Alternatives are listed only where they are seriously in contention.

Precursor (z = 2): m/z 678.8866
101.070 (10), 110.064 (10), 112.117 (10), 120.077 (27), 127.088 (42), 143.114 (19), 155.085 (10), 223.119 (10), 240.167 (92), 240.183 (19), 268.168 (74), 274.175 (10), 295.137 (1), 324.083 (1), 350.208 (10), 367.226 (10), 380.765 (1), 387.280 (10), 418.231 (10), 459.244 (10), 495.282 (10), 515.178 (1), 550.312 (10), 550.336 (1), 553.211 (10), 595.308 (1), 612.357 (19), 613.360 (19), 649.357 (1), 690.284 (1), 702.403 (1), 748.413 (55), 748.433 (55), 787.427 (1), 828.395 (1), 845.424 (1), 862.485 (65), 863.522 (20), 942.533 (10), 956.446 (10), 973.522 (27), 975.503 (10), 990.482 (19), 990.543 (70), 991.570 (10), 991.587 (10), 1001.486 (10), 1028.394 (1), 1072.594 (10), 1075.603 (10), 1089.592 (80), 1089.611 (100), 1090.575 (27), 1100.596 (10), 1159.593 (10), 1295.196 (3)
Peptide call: (+26)-QIVQNPTYIVR (85%)
Theoretical neutral mass: 1355.7561 Da
Mass error: +1.9 ppm
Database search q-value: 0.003
Labelled peaks:
- 101.070: Imm-Q
- 127.088: a1
- 155.085: b1
- 240.167: a2
- 268.168: b2
- 350.208: b3-NH3
- 367.226: b3
- 387.280: y3
- 495.282: b4
- 550.336: y4
- 748.433: y6
- 862.485: y7
- 973.522: y8-NH3
- 990.543: y8
- 1072.594: y9-NH3
- 1089.611: y9

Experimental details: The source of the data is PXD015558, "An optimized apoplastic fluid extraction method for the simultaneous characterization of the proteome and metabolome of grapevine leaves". organism=Vitis vinifera. Conditions of this sample: material: leaf apoplastic fluid; extract: apoplastic proteins, methanol/ammonium acetate precipitated, in-gel trypsin digest. Digestion protease: trypsin. MS used: TripleTOF 6600.